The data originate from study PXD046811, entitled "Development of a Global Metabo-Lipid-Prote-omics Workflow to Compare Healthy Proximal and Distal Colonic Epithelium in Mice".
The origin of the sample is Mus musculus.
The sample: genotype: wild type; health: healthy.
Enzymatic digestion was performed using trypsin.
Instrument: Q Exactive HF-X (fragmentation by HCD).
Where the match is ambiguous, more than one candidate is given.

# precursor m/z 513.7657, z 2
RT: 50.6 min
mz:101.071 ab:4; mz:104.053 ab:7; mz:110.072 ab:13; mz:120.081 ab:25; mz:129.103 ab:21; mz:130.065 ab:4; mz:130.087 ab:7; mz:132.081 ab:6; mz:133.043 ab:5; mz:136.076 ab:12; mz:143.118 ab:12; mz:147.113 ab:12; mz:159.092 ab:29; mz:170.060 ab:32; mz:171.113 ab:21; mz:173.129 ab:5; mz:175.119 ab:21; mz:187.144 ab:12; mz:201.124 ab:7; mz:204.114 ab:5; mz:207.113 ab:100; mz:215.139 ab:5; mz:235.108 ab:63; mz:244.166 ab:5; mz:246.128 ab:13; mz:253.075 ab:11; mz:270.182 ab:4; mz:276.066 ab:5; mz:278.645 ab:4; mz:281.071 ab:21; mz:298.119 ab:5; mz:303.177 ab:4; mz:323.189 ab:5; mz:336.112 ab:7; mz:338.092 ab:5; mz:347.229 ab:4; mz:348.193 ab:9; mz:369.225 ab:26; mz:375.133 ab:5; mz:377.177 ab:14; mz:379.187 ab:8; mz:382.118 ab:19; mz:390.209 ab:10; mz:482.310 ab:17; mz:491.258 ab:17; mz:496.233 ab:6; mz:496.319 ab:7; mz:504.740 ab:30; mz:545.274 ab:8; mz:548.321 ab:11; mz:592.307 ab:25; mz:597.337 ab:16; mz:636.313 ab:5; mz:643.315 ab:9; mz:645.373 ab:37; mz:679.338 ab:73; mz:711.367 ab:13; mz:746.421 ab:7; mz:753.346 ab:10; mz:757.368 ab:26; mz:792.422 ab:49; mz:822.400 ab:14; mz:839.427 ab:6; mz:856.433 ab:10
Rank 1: SFLSTTSAGR (prob. 0.99)
Modified residues: none | Molecular formula: C43H71N13O16 | Theoretical neutral mass: 1025.5142 Da | Share of listed intensity explained: 40% | Cleavages seen: 7 of 9 | Protein: Ankyrin repeat and SAM domain-containing protein 4B (Anks4b, Q8K3X6) | Protein's organism: Mus musculus | Order taken from the database: S1-F2, A8-G9
Fragment matches: y1 at 175.119 | y3 at 303.177 | y4 at 390.209 | y5 at 491.258 | y6 at 592.307 | y7 at 679.338 | y8 at 792.422 | b2 at 235.108 | b3 at 348.193 | a2 at 207.113 | internal LS-CO at 173.129 | internal LS at 201.124 | immonium F at 120.081